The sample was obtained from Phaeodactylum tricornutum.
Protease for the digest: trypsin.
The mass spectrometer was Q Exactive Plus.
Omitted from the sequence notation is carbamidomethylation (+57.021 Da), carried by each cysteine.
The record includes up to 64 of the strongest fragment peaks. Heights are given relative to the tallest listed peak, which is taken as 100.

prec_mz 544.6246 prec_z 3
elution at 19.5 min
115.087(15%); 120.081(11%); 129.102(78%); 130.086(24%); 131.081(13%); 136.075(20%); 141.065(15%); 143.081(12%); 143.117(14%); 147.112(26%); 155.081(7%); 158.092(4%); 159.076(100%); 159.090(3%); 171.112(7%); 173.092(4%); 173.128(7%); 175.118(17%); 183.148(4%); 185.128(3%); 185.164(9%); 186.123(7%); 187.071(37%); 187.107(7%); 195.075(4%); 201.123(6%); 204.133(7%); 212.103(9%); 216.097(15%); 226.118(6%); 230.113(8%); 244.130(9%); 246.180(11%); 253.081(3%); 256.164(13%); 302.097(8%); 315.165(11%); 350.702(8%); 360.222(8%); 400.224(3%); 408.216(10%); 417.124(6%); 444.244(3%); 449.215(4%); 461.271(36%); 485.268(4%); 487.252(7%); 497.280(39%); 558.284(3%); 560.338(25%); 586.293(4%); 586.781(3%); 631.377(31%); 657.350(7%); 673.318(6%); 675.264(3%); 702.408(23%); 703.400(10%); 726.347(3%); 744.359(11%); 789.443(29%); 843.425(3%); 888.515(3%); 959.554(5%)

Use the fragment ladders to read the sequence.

For precursor m/z 544.6246 and charge 3+: neutral mass 1630.852 Da.

y series, read from the C-terminus, starting from water plus a proton (19.018):
y1 147.112: +128.094 = K
y2 246.180: +99.068 = V
y3 360.222: +114.042 = N
y4 461.271: +101.049 = T
y5 560.338: +99.067 = V
y6 631.377: +71.039 = A
y7 702.408: +71.031 = A
y8 789.443: +87.035 = S
y9 888.515: +99.072 = V
y10 959.554: +71.039 = A
From the last y ion to the whole peptide (MH+): 672.31 = an unresolved gap

b series, N-terminal end first, starting from the mass of a proton (1.007):
b ion 187.071: +186.064 = a gap, perhaps W, or A + D, or E + G
b ion 302.097: +115.026 = D
b ion 417.124: +115.027 = D
b ion 673.318: +256.194 = perhaps K + K
b ion 744.359: +71.041 = A
b ion 843.425: +99.066 = V

The steps fix <186.064>DD<256.194>AVSAAVTNVK, where a mass stands for residues that they leave open.

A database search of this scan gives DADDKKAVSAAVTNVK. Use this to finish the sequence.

Gap 186.064 -> DA (186.064)
Gap 256.194 -> KK (256.190)
The whole peptide comes to 1630.853 Da, against 1630.852 measured.

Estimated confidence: very strong
Interpreted peaks:
147.112 → y1+
246.180 → y2+
360.222 → y3+
461.271 → y4+
560.338 → y5+
631.377 → y6+
702.408 → y7+
789.443 → y8+
888.515 → y9+
959.554 → y10+
187.071 → b2+
302.097 → b3+
417.124 → b4+
673.318 → b6+
744.359 → b7+
843.425 → b8+
586.293 → b12++
129.102 → y1-H2O+
130.086 → y1-NH3+
444.244 → y4-NH3+
726.347 → b7-H2O+
159.076 → a2+
115.087 → internal AA-CO
143.081 → internal AA
143.117 → internal AV-CO
171.112 → internal AV
173.128 → internal VT-CO
187.107 → internal VS
201.123 → internal VT
212.103 → internal SAA-H2O
216.097 → internal TN
230.113 → internal SAA
244.130 → internal DK
315.165 → internal VTN
487.252 → internal DDKK